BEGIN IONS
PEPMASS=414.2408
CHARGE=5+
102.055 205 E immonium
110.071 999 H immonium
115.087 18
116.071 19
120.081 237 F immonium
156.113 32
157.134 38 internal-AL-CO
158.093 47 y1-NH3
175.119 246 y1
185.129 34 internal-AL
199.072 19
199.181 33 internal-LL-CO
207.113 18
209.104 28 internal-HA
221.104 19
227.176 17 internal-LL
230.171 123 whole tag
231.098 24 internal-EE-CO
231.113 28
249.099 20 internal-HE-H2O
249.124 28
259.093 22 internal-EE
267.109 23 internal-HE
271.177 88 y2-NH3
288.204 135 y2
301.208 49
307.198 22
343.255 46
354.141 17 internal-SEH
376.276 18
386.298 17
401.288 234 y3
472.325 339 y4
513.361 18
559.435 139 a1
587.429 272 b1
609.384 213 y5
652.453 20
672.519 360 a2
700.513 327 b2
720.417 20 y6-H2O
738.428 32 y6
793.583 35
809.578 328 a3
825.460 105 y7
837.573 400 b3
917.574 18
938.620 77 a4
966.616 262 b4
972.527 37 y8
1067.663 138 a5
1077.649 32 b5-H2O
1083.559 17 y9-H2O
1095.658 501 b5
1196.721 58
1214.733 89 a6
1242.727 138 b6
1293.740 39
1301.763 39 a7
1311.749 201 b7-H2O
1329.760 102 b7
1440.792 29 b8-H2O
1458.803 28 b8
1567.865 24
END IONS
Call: (+229.16)-K(+229.16)IHEEFSEHALLR
Conf.: 99%
Molecular formula: C88[13C]8H153N23[15N]2O25 | Precursor mass error: -0.1 ppm | Cleavages seen: 12 of 12 | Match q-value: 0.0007 | Taxon: Homo sapiens | Measured neutral mass: 2066.168 Da | Residues whose order the peaks leave open: none

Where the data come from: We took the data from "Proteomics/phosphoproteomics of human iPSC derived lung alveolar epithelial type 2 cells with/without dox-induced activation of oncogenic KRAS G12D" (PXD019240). Material from Homo sapiens was analysed. Conditions of this sample: strain: iPSC line with NKX2-1 GFP and SFTPC tdTomato reporters; material: iPSC-derived alveolar epithelial type 2 cells; genotype: doxycycline-inducible KRAS G12D in AAVS1; extract: whole proteome; tmt mix: doxycycline vs vehicle. Protease: trypsin. What were the spectra measured on? Q Exactive HF-X. The peak lists were processed by MaxQuant, which moves fragments of known charge to their 1+ m/z.